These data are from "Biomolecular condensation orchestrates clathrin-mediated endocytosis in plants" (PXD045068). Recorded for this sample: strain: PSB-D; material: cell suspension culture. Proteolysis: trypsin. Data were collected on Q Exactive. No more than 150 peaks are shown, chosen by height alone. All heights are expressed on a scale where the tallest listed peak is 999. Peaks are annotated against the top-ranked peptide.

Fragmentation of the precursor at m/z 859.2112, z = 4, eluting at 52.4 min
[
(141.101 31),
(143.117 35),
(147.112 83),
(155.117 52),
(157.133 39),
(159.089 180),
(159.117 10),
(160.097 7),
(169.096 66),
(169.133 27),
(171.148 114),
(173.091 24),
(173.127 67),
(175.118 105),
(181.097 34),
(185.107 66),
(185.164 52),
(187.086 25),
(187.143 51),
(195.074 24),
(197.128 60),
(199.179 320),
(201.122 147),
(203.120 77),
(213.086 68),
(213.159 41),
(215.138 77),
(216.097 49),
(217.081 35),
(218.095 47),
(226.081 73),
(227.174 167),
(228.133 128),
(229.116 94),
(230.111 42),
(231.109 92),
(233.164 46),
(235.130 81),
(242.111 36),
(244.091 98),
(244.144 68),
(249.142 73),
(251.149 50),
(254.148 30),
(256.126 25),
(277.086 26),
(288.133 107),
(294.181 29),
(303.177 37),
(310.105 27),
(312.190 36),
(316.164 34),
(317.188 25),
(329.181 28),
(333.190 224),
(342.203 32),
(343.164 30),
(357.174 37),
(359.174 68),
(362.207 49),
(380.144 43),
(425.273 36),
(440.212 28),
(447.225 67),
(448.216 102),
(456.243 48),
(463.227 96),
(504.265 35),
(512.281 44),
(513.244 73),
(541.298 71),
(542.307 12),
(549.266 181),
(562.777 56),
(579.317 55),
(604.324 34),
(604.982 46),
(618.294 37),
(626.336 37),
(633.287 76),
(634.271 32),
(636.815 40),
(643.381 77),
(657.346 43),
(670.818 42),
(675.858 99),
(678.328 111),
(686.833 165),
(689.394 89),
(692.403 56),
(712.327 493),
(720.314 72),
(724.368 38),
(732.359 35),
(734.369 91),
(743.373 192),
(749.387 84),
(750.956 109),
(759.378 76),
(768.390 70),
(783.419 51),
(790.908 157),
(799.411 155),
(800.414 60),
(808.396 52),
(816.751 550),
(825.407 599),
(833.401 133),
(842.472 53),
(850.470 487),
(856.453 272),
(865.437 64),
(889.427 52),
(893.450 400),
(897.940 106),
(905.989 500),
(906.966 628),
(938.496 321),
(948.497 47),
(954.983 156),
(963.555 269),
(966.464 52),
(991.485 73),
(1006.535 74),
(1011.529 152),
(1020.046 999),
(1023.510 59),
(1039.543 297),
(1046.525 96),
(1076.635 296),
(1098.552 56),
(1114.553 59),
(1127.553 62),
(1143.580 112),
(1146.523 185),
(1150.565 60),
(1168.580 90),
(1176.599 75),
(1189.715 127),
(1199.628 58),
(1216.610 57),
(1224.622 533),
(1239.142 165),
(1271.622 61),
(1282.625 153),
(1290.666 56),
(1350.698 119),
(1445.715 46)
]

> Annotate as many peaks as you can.
int. PA-CO at 141.10; y1 at 147.11; imm. W at 159.09; int. PA at 169.10; int. LV-CO at 185.16; int. TL-CO at 187.14; int. TL-H2O at 197.13; a2 at 199.18; int. DL-CO at 201.12; int. PD at 213.09; int. LV at 213.16; int. TL at 215.14; y3-NH3^2+ at 216.10; int. TD at 217.08; int. NE-H2O at 226.08; b2 at 227.17; int. LN at 228.13; int. DL at 229.12; int. NE at 244.09; int. LH at 251.15; y2-NH3 at 316.16; y2 at 333.19; int. LDL at 342.20; int. LNE at 357.17; int. FTL at 362.21; int. YTD at 380.14; y3 at 448.22; int. LDLN at 456.24; int. PDLH at 463.23; y4 at 549.27; b16^3+ at 604.32; b12^2+ at 675.86; b6 at 689.39; y5 at 712.33; b13^2+ at 749.39; b14-H2O^2+ at 790.91; y20^3+ at 816.75; y6 at 825.41; b15^2+ at 856.45; b16^2+ at 905.99; y7 at 938.50; b18-NH3^2+ at 1011.53; b18^2+ at 1020.05; y8 at 1039.54; y9-H2O at 1150.57; y9 at 1168.58; y10 at 1282.63; b12 at 1350.70

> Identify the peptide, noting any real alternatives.
LLPDLHPAEQHVFTLVLDLNETLLYTDWK
ID confidence: probable, 90%

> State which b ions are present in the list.
b2, b6, b12, b13, b15, b16 and b18.